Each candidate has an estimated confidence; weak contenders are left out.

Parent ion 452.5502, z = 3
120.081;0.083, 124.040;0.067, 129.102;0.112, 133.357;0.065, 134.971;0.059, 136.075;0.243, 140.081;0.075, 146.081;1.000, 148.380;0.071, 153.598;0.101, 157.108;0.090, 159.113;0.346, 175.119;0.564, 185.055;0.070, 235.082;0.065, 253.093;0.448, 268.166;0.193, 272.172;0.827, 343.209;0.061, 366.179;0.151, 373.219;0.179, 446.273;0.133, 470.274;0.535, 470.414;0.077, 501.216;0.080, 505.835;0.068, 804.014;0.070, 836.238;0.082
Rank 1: DHISQTGM(+15.99)PPTR
Estimated probability: 0.90
Alternative assignments: none found
Chemical formula: C55H90N18O20S
Monoisotopic mass: 1354.6299 Da
Measured neutral mass: 1354.629 Da
What each peak is: y1 175.119, y3 373.219, y4 470.274, b2 253.093, b3 366.179, y1-H2O 157.108, b2-H2O 235.082

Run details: Recorded for this sample: organism: Pseudomonas aeruginosa; strain: PAO1; material: cells. The proteins had been digested by trypsin. Instrument: Q Exactive HF (fragmentation by HCD).